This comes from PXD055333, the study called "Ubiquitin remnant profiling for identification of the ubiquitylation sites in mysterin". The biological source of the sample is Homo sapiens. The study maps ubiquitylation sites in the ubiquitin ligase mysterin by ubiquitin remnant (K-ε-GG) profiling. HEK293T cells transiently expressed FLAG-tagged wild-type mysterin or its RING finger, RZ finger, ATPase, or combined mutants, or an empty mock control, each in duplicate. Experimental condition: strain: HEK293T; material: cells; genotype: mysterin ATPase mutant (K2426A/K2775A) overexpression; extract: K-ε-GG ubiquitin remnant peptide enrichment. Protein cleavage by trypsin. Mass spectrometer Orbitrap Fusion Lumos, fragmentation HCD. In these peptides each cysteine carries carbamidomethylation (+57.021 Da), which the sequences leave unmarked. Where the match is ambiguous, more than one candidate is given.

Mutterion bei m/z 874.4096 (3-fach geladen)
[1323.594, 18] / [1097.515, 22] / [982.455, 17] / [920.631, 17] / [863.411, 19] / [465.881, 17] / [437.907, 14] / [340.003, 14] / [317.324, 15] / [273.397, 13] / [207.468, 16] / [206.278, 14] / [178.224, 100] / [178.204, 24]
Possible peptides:
  VGEVCHITCK[+114.0429]PEYAYGSAGSPPK: 0.60
Observed mass: 2620.207 Da
Peak labels: [(863.411, "y9"), (1097.515, "y11")]